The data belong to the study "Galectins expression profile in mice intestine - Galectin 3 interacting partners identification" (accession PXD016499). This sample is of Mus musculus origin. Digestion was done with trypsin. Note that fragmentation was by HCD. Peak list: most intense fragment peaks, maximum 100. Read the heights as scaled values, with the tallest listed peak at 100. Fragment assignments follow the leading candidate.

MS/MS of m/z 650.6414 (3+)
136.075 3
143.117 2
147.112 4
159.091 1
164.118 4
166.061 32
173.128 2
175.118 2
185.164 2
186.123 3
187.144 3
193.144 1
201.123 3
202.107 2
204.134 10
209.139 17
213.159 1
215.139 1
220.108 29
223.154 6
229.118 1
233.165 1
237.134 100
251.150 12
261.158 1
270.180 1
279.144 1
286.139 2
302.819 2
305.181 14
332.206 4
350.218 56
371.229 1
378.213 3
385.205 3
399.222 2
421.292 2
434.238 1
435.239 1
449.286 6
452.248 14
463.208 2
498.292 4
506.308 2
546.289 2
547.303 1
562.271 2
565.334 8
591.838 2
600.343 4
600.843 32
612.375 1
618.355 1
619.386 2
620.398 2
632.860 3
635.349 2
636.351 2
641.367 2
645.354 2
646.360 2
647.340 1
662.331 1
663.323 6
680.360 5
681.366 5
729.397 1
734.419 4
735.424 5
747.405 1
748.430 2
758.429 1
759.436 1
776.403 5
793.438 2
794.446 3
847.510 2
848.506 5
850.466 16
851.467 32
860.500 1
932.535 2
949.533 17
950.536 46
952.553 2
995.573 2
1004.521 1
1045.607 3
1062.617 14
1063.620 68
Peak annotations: immonium Y at 136.075 | y1 at 175.118 | a2 at 187.144 | b2 at 215.139 | y3 at 463.208 | y4 at 562.271 | y5 at 663.323 | y6 at 776.403 | y8 at 1004.521
First choice: TLC[Carbamidomethyl]SYSYAEVLTVQC[Carbamidomethyl]R, fairly confident, 90%
PTMs: carbamidomethylation on C3 and carbamidomethylation on C15
Precursor mass error: +0.0 ppm
Share of listed intensity explained: 4%
Backbone bonds with an ion: 7 of 15
Protein: Myosin XVB (Myo15b, I7HPW8)
Residues: 2377-2392
Organism: Mus musculus
Order not fixed by the main ion series: T1-L2, C3-A8, E9-V10, Q14-C15
Likely co-fragmented peptide: VHLVGIDIFTGK, 2+, precursor 649.88. Ions: y1 at 147.112 | y2 at 204.134 | b2 at 237.134 | y3 at 305.181 | b3 at 350.218 | b4 at 449.286 | y4 at 452.248 | b5 at 506.308 | y5 at 565.334 | y6 at 680.360 | b7 at 734.419 | y8 at 850.466 | y9 at 949.533 | y10 at 1062.617